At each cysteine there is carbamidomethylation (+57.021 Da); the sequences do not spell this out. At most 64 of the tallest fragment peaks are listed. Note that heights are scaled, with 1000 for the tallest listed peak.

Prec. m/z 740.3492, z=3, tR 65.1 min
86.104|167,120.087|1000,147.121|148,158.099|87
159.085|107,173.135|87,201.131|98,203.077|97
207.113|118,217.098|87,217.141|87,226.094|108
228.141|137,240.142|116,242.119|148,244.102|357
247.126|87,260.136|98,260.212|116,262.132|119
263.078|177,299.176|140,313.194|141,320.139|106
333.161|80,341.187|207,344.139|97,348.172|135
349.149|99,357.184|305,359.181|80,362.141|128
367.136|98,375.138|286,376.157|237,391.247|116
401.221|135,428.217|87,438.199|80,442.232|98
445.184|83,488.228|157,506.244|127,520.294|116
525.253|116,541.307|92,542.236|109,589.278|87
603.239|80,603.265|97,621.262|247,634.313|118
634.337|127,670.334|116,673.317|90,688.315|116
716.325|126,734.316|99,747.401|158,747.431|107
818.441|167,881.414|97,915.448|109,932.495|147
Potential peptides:
  TGTVM[Oxidation]DIFGDSFNAINEMIK [strong]
Mass error: -1.3 ppm
Share of listed intensity explained: 17%
Bond coverage: 6 of 19
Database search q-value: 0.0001
Measured neutral mass: 2218.026 Da
What each peak is:
86.104|167 <none>,120.087|1000 <none>,147.121|148 <none>,158.099|87 <none>
159.085|107 <none>,173.135|87 <none>,201.131|98 <none>,203.077|97 <none>
207.113|118 <none>,217.098|87 <none>,217.141|87 <none>,226.094|108 <none>
228.141|137 <none>,240.142|116 <none>,242.119|148 <none>,244.102|357 <none>
247.126|87 <none>,260.136|98 <none>,260.212|116 <none>,262.132|119 <none>
263.078|177 <none>,299.176|140 <none>,313.194|141 <none>,320.139|106 <none>
333.161|80 <none>,341.187|207 <b4-H2O>,344.139|97 <none>,348.172|135 <none>
349.149|99 <none>,357.184|305 <none>,359.181|80 <none>,362.141|128 <none>
367.136|98 <none>,375.138|286 <none>,376.157|237 <none>,391.247|116 <none>
401.221|135 <none>,428.217|87 <none>,438.199|80 <none>,442.232|98 <b5-CH4SO>
445.184|83 <none>,488.228|157 <none>,506.244|127 <none>,520.294|116 <none>
525.253|116 <none>,541.307|92 <none>,542.236|109 <none>,589.278|87 <none>
603.239|80 <b6-H2O>,603.265|97 <none>,621.262|247 <b6>,634.313|118 <y5>
634.337|127 <none>,670.334|116 <none>,673.317|90 <none>,688.315|116 <none>
716.325|126 <b7-H2O>,734.316|99 <none>,747.401|158 <y6>,747.431|107 <none>
818.441|167 <y7>,881.414|97 <b8>,915.448|109 <y8-NH3>,932.495|147 <y8>

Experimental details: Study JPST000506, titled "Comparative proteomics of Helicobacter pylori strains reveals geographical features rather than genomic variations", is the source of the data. Sample conditions: organism: Helicobacter pylori. Cleavage enzyme: trypsin.